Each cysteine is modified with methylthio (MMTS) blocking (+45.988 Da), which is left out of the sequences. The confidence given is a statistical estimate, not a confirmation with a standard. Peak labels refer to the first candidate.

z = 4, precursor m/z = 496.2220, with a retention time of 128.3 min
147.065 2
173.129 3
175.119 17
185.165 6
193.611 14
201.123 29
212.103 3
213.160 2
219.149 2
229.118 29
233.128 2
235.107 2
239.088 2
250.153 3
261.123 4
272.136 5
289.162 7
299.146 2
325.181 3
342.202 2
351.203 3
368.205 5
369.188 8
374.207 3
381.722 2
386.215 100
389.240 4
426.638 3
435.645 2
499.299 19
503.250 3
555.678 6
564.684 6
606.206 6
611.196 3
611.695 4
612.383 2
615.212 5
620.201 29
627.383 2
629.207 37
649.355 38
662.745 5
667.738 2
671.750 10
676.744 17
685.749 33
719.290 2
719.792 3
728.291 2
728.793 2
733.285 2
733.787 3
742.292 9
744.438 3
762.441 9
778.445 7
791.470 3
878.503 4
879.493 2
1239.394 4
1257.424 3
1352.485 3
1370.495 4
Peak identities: y1 (175.119) | y2 (289.162) | y3 (386.215) | y3^2+ (193.611) | y4 (499.299) | y4^2+ (250.153) | y5 (612.383) | b12 (1370.495) | y2-NH3 (272.136) | y3-H2O (368.205) | y3-NH3 (369.188) | b11-H2O (1239.394) | b12-H2O (1352.485)
Best match: ESGNDTIDEEELILPNR, carrying a calcium ion in place of two protons (+37.947 Da) at an undetermined site
Est. probability: 0.40

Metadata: Species of origin: Homo sapiens. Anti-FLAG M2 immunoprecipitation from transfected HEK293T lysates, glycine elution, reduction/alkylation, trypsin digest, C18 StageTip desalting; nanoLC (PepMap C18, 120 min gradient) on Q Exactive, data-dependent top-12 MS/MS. Conditions of this sample: strain: HEK293T; material: cells (anti-FLAG immunoprecipitate); time: 48 h after transfection. Protein digestion was performed with trypsin. Spectra from Q Exactive, fragmentation method HCD.